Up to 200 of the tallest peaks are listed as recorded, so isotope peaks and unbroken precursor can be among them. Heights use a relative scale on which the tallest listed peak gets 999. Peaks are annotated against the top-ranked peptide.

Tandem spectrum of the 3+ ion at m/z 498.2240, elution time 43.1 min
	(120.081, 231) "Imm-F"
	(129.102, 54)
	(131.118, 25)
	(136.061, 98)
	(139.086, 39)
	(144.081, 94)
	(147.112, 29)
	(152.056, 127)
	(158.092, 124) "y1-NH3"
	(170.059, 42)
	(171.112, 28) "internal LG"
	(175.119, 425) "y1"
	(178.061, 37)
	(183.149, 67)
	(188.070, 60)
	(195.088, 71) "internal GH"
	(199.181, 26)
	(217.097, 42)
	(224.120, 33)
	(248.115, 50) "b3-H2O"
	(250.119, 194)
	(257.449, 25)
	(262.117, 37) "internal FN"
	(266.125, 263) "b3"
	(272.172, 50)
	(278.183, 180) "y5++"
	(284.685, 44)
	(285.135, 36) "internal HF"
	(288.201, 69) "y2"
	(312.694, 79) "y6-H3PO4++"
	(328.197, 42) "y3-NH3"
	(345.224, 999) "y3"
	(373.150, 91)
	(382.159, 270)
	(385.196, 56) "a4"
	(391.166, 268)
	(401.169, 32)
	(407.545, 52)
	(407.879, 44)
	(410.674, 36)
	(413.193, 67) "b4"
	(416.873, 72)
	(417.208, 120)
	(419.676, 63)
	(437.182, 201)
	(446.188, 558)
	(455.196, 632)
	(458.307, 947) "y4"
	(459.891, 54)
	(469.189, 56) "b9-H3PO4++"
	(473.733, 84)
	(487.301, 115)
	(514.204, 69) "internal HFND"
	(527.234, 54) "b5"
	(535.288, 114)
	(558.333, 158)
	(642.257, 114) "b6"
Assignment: AGHFNDES(ph)PLGLR - 99%
PTMs: phosphorylation on S8
Calculated monoisotopic mass: 1491.6508 Da
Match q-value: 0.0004
Source protein: Rho guanine nucleotide exchange factor 2 (ARHGEF2, Q92974)
Position in protein: 156-168
Termini: one end was not made by the enzyme
Order not fixed by the main ion series: A1-H3, E7-S8

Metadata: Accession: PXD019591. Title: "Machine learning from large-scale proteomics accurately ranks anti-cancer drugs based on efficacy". Species sampled: Homo sapiens. Sample conditions: material: cancer cell line. The proteins were cleaved with trypsin. These spectra were measured on Q Exactive Plus.